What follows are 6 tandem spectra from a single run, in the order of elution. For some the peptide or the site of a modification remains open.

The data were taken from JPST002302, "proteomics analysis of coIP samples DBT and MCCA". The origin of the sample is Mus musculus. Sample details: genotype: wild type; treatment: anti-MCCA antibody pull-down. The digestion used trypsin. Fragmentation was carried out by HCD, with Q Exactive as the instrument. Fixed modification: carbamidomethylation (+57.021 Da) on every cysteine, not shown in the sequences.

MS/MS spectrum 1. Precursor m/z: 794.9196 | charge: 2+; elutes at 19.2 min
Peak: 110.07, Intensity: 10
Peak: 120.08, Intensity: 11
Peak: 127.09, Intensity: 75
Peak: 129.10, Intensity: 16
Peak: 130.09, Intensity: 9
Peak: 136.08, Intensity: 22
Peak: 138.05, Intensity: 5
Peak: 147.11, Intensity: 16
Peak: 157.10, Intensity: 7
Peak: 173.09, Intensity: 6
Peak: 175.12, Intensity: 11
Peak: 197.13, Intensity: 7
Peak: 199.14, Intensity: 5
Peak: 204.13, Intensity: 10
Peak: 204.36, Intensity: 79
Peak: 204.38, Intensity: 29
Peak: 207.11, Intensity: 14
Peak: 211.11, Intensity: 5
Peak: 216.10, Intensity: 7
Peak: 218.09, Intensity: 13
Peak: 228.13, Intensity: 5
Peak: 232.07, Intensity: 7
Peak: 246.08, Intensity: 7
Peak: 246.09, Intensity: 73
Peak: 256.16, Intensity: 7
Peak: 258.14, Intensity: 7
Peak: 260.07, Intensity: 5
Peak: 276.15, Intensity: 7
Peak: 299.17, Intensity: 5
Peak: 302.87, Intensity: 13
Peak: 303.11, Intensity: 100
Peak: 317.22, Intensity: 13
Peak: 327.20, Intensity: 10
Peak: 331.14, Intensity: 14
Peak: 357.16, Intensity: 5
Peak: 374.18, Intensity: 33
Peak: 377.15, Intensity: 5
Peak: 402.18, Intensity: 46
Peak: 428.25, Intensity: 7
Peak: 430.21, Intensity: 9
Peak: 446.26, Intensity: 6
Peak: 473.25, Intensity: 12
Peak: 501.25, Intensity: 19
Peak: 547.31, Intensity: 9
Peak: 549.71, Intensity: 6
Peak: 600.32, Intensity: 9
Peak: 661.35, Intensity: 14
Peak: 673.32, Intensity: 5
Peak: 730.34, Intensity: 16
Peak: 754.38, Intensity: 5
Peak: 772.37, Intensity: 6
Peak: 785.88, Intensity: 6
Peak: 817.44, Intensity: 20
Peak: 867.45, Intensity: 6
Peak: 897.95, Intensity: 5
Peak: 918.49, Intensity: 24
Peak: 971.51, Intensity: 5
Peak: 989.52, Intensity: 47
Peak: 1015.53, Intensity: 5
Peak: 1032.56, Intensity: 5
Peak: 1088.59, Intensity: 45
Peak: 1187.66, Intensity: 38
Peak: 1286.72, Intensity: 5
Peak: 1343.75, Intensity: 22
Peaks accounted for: 303.11 b3 | 246.09 b2 | 989.52 y10 | 402.18 b4 | 1088.59 y11 | 1187.66 y12 | 374.18 a4 | 918.49 y9 | 1343.75 y14 | 817.44 y8 | 501.25 b5 | 129.10 y1-H2O | 147.11 y1 | 661.35 y6 | 317.22 y3 | 218.09 a2 | 473.25 a5 | 204.13 y2 | 547.31 y5 | 600.32 b6 | 130.09 y1-NH3 | 428.25 y4-H2O | 256.16 int. GVV | 258.14 int. TGV | 157.10 int. GV | 216.10 int. NT | 446.26 y4 | 173.09 int. AT | 199.14 int. VV | 971.51 y10-H2O | 1286.72 y13 | 754.38 b8-H2O
Potential peptides:
  [Carbamyl]-AMGVVVATGVNTEIGK [probable]

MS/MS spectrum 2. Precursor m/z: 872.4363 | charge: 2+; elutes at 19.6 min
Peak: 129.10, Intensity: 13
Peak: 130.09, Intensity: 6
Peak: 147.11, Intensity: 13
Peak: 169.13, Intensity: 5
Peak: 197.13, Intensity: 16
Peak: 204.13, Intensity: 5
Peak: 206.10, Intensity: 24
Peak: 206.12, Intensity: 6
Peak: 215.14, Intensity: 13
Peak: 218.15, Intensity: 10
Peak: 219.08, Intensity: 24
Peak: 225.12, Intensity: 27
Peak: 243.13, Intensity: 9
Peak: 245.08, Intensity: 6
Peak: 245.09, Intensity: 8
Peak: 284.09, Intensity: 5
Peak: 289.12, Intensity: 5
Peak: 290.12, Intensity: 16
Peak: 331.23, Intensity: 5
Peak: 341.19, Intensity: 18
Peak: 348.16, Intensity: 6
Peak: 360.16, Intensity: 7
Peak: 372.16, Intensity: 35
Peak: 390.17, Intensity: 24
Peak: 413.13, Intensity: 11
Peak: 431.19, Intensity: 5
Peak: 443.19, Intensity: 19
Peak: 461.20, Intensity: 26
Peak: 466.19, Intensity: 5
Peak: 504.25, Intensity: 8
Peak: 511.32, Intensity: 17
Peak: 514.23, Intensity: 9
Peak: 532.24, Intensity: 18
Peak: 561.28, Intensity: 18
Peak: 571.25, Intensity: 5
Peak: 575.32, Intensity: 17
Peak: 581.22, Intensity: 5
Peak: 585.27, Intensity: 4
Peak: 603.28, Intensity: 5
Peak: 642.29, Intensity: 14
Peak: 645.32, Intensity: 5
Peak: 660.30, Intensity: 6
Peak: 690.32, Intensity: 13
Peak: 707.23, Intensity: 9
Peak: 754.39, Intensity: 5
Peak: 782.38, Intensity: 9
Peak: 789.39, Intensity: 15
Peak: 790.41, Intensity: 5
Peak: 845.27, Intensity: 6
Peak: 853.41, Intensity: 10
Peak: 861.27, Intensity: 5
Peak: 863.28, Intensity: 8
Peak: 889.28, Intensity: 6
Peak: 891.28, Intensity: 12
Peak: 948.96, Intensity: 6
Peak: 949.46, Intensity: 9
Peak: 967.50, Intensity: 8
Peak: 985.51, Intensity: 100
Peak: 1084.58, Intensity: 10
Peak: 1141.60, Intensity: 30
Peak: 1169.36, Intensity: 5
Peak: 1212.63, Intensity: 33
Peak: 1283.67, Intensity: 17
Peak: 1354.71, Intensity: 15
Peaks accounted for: 985.51 y9 | 372.16 b3-H2O | 1212.63 y12 | 1141.60 y11 | 225.12 b2-H2O | 461.20 b4 | 219.08 int. M[Oxidation]A | 390.17 b3 | 443.19 b4-H2O | 532.24 b5 | 341.19 y3 | 561.28 y5 | 1283.67 y13 | 197.13 int. VP | 290.12 int. M[Oxidation]AA | 789.39 y7 | 1354.71 y14 | 642.29 b7-H2O | 215.14 a2 | 690.32 y6 | 129.10 y1-H2O | 147.11 y1 | 1084.58 y10 | 514.23 b5-H2O | 243.13 b2 | 504.25 y4 | 967.50 y9-H2O | 660.30 b7 | 130.09 y1-NH3 | 169.13 int. VP-CO | 603.28 b6 | 204.13 y2 | 645.32 int. PVVEGY | 585.27 b6-H2O
Potential peptides:
  [Acetyl]-SIM[Oxidation]AAAGVPVVEGYHGK [probable]

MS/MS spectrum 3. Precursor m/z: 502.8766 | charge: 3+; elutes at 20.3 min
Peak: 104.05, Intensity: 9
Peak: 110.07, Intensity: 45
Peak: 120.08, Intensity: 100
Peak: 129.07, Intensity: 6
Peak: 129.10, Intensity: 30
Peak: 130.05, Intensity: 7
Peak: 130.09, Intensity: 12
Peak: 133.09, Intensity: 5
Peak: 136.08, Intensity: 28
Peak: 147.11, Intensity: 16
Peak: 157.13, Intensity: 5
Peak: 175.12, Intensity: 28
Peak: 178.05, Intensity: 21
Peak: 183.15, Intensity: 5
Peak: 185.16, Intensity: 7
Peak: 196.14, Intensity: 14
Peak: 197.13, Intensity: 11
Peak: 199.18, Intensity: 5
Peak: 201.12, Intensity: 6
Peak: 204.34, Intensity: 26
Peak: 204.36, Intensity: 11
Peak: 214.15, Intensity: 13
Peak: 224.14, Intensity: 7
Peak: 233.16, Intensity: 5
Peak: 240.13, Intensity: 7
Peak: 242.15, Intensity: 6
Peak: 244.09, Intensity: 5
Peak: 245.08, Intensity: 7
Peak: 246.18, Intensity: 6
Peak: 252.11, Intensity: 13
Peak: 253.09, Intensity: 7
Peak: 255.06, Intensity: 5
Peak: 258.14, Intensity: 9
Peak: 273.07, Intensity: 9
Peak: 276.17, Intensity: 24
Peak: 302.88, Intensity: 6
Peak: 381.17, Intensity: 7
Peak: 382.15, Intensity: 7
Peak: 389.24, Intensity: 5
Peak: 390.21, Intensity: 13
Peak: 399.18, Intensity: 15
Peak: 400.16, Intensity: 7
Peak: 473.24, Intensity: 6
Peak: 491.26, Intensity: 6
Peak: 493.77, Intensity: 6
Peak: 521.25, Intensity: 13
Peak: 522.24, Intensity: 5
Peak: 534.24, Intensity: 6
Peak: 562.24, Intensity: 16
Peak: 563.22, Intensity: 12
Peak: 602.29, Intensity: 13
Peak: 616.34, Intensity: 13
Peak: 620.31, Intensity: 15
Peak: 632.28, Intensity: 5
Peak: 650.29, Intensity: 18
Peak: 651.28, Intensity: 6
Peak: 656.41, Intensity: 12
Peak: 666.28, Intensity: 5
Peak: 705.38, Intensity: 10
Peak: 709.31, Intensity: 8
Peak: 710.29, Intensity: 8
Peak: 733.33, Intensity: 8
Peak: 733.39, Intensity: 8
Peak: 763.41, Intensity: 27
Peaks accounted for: 120.08 imm(F) | 110.07 imm(H) | 175.12 y1 | 136.08 imm(Y) | 276.17 y2 | 650.29 y5 | 390.21 y3 | 521.25 y4 | 563.22 b4 | 104.05 imm(M) | 710.29 b5 | 733.33 y6-CH4SO | 253.09 b2 | 400.16 b3 | 382.15 b3-H2O | 632.28 y5-H2O
Potential peptides:
  HN[Deamidated]FYFM[Oxidation]EMNTR [uncertain]
  HNFYFM[Oxidation]EMNTR selected as M+1 [outside chance]

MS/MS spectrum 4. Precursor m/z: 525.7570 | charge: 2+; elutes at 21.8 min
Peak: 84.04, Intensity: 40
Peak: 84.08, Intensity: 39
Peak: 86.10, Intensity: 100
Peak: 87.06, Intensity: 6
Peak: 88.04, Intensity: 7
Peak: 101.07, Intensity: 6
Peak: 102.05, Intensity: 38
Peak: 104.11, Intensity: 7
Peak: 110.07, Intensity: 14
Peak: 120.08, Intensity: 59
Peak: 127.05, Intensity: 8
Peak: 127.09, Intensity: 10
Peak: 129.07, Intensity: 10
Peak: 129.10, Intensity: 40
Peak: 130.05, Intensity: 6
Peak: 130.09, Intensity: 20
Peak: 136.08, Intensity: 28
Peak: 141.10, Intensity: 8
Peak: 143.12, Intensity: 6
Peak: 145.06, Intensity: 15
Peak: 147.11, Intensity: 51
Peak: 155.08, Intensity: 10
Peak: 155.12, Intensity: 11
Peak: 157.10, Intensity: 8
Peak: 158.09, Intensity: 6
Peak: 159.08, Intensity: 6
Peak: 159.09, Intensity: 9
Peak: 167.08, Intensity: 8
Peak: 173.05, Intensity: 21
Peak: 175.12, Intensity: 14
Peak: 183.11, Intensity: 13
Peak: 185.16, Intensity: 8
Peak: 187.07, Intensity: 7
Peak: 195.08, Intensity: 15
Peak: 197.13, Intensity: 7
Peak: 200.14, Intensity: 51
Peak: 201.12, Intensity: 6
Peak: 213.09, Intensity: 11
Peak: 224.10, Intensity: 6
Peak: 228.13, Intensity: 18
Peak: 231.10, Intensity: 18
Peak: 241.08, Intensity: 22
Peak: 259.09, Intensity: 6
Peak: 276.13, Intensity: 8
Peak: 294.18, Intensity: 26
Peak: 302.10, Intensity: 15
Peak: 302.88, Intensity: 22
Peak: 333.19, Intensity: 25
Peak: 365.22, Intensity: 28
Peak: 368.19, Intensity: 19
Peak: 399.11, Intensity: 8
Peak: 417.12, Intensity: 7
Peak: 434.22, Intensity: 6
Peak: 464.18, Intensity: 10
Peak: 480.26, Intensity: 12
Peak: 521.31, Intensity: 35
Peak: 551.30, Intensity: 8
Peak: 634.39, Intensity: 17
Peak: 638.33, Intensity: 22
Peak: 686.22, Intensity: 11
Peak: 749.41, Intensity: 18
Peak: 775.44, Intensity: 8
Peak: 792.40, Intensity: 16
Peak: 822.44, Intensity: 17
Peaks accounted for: 86.10 imm(L/I) | 120.08 imm(F) | 147.11 y1 | 129.10 y1-H2O | 84.08 imm(K-NH3) | 521.31 y5 | 365.22 y3 | 294.18 y2 | 173.05 b2 | 130.09 y1-NH3 | 228.13 int. GVA | 749.41 y7 | 634.39 y6 | 145.06 a2 | 302.10 b3 | 399.11 b4-H2O | 88.04 a1 | 417.12 b4
Potential peptides:
  N[Deamidated]GQ[Deamidated]DLGVAFK [secure]

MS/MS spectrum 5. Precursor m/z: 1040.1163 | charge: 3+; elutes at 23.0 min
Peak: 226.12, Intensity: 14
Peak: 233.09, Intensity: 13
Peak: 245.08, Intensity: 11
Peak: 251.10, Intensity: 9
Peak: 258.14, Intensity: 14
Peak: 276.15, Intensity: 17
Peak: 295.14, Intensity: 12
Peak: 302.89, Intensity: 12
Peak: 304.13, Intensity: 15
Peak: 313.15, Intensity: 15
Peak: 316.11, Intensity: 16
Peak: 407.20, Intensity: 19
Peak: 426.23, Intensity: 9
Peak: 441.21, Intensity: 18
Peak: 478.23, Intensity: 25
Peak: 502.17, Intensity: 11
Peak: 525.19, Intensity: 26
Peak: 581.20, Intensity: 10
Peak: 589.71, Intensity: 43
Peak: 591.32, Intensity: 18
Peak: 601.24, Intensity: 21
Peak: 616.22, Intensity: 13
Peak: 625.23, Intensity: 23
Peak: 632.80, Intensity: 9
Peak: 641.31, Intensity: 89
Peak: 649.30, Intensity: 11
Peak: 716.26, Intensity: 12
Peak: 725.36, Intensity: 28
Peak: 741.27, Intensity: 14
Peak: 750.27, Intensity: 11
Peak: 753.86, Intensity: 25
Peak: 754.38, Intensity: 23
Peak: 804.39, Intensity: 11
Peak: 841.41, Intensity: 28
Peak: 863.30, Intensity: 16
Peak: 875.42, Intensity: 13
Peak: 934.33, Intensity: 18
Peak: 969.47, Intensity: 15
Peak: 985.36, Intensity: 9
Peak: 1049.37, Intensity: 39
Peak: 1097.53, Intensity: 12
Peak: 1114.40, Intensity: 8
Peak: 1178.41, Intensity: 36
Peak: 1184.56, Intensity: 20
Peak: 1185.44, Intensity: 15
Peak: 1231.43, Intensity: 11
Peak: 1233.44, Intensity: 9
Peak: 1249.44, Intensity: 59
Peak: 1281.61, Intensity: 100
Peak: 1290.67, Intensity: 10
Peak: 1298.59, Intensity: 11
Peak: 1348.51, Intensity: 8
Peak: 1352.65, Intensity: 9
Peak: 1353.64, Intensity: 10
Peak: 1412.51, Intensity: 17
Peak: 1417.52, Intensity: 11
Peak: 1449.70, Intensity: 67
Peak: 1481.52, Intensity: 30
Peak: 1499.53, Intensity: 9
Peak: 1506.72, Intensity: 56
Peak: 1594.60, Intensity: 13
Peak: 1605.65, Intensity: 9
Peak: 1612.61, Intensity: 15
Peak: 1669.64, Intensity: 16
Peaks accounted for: 1281.61 y11 | 641.31 y11++ | 1449.70 y13 | 1249.44 b11 | 1506.72 y14 | 589.71 b10++ | 1049.37 b9 | 1178.41 b10 | 1481.52 b13-H2O | 725.36 y13++ | 841.41 y7 | 525.19 b9++ | 753.86 y14++ | 478.23 y4 | 754.38 y6 | 625.23 b11++ | 601.24 b5 | 1184.56 y10 | 407.20 y3 | 441.21 int. PSQQ | 934.33 b8 | 591.32 y5 | 1412.51 b12 | 276.15 y2 | 316.11 int. ADE | 1669.64 b15 | 863.30 b7 | 969.47 y8 | 1185.44 b11-CH4SO | 1612.61 b14 | 313.15 int. PSQ | 258.14 y2-H2O | 741.27 b13-H2O++ | 226.12 int. GPA | 616.22 b11-H2O++ | 233.09 int. YS-H2O | 1594.60 b14-H2O | 716.26 b6 | 1097.53 y9 | 295.14 int. PSQ-H2O | 245.08 int. DE | 750.27 b13++ | 502.17 b4 | 1231.43 b11-H2O | 581.20 b10-NH3++ | 1352.65 y12 | 251.10 int. YS | 1605.65 b15-CH4SO | 985.36 b9-CH4SO | 1499.53 b13 | 632.80 y11-NH3++ | 1114.40 b10-CH4SO | 1348.51 b12-CH4SO
Potential peptides:
  NSM[Dioxidation]HVDM[Oxidation]ADEAYSIGPAPSQQSYLAMEK [probable]

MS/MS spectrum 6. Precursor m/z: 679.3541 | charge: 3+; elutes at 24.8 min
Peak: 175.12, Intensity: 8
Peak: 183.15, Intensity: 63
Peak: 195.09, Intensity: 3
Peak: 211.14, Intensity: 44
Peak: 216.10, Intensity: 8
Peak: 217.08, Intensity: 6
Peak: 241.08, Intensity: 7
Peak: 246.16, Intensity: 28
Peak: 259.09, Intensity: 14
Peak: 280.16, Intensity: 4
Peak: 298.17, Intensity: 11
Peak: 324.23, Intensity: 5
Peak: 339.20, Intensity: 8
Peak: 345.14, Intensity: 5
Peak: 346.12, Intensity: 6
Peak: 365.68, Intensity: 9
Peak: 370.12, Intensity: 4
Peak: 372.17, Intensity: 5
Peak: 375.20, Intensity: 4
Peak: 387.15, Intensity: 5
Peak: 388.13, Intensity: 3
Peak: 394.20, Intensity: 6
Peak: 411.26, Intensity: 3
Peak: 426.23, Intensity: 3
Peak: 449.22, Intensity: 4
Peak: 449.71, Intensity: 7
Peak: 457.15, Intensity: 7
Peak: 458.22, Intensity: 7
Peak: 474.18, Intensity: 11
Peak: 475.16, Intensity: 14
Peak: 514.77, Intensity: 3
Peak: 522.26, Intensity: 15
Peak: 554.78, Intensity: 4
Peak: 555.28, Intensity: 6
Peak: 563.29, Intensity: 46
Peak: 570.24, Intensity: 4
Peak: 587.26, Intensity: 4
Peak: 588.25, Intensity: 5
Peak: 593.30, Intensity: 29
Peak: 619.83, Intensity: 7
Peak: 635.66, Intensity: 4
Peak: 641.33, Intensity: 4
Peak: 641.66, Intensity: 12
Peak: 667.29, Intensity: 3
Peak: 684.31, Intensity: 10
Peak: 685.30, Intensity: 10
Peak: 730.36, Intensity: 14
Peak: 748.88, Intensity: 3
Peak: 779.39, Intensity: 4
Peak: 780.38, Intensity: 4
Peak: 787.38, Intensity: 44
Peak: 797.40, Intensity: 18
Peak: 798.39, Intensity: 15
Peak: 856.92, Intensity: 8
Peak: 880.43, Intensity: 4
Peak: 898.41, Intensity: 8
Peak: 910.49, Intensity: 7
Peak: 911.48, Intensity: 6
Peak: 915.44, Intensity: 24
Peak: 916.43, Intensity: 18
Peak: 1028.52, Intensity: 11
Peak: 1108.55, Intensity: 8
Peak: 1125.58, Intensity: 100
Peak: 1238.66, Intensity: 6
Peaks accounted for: 1125.58 y10 | 183.15 a2 | 563.29 y10++ | 211.14 b2 | 787.38 y7 | 593.30 y5 | 246.16 y2 | 915.44 y8 | 797.40 b7 | 522.26 y4 | 730.36 y6 | 259.09 int. EE | 641.66 y17+++ isotope | 1028.52 y9 | 298.17 int. PLS | 474.18 int. SQEE | 684.31 int. PLSQEE | 365.68 y6++ | 1108.55 y10-NH3 | 339.20 int. PLQ | 898.41 y8-NH3 | 216.10 int. SQ | 175.12 y1 | 910.49 b8 | 619.83 y11++ | 449.71 y8-NH3++ | 458.22 y8++ | 241.08 int. EE-H2O | 1238.66 y11 | 555.28 int. PLSQE | 394.20 y7++ | 345.14 int. SQE | 372.17 int. EEI | 387.15 int. QEE | 324.23 b3 | 641.33 y17+++ | 554.78 y10-NH3++ | 280.16 int. PLS-H2O | 375.20 y3 | 780.38 b7-NH3 | 449.22 y8-H2O++ | 779.39 b7-H2O | 426.23 int. PLSQ | 514.77 y9++ | 411.26 b4 | 748.88 y13++ | 195.09 int. GH
Potential peptides:
  IPLSQEEIPLQGHAFEAR selected as M+1 [favoured]
  IPLSQ[Deamidated]EEIPLQGHAFEAR [outside chance]